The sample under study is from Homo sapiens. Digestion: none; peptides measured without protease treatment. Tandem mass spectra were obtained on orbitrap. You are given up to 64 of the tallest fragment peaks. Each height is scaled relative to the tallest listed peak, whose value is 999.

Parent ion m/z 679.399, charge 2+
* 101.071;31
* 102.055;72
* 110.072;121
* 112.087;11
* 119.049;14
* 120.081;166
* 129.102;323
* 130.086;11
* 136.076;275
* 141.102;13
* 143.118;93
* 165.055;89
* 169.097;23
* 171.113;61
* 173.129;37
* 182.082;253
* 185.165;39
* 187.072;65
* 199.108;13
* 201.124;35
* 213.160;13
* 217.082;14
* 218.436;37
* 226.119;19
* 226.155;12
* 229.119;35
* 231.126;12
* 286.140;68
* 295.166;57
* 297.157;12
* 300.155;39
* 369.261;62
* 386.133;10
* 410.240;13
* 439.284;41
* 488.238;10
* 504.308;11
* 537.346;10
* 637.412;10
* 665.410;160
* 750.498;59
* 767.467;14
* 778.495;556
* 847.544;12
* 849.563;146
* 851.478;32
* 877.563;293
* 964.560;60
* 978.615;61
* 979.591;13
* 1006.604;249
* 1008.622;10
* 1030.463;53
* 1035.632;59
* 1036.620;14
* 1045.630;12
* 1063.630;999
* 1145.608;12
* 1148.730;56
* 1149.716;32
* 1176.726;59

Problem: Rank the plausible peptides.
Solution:
#1 LVRPAGALVEGLY [0.99]

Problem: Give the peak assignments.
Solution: 102.055 Imm-E; 112.087 Imm-R-NH3; 136.076 Imm-Y; 141.102 int(PA-CO); 143.118 int(GL-CO); 169.097 int(PA); 171.113 int(GL); 182.082 y1; 185.165 a2; 187.072 int(EG); 201.124 int(VE-CO); 213.160 b2; 226.119 int(PAG); 229.119 int(VE); 286.140 int(VEG); 295.166 y2; 297.157 int(PAGA); 300.155 int(EGL); 369.261 b3; 410.240 int(PAGAL); 439.284 b9^2+; 537.346 b5; 637.412 a7; 665.410 b7; 750.498 a8; 778.495 b8; 849.563 a9; 877.563 b9; 978.615 a10; 1006.604 b10; 1035.632 a11; 1063.630 b11